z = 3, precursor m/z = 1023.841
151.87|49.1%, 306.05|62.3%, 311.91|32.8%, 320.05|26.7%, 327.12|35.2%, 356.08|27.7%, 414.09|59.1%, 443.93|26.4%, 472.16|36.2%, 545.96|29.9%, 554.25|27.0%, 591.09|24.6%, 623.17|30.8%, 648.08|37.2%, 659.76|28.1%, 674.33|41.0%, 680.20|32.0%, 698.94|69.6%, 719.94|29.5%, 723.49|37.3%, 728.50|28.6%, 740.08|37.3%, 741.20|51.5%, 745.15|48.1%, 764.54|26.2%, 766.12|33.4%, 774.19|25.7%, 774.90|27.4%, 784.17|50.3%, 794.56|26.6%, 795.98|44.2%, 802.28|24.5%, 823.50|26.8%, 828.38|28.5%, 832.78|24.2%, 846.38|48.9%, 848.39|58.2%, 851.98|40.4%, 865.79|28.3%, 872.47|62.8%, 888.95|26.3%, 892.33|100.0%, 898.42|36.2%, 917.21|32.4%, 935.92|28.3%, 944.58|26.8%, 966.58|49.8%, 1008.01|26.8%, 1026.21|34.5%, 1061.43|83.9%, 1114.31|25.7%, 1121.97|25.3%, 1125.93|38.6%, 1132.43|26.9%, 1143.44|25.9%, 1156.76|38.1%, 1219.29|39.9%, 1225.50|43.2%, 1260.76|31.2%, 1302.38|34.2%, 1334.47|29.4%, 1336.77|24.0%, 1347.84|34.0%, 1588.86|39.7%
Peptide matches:
  ADVGASVTTPSPAAAAQGGLNTAGSAATGAAGAAEK | 90%
Mods: none
Elemental formula: C126H209N39O50
Calculated monoisotopic mass: 3068.5010 Da
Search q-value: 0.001
Protein's organism: Cupriavidus necator
Observed mass: 3068.501 Da
Residues whose order the peaks leave open: A1-A5, S6-T9, P10-A14, Q17-T22, G24-S25, A27-T28, G29-K36
Annotated peaks:
b5: 414.09
y8: 674.33
b9: 802.28
y10-H2O: 828.38
y10: 846.38
y20++: 851.98
y11: 917.21
y13: 1061.43
y14: 1132.43
b14: 1225.50

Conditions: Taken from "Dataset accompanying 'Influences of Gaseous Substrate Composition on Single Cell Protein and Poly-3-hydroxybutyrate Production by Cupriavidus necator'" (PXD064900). The sample is from Cupriavidus necator H16. Experimental condition: strain: H16 (ATCC 17699); material: cell pellet; medium: defined minimal medium DSM 55 modified. Proteolysis: trypsin. Source instrument: Orbitrap Fusion Lumos. Expect fragment mass errors of up to 0.5 m/z.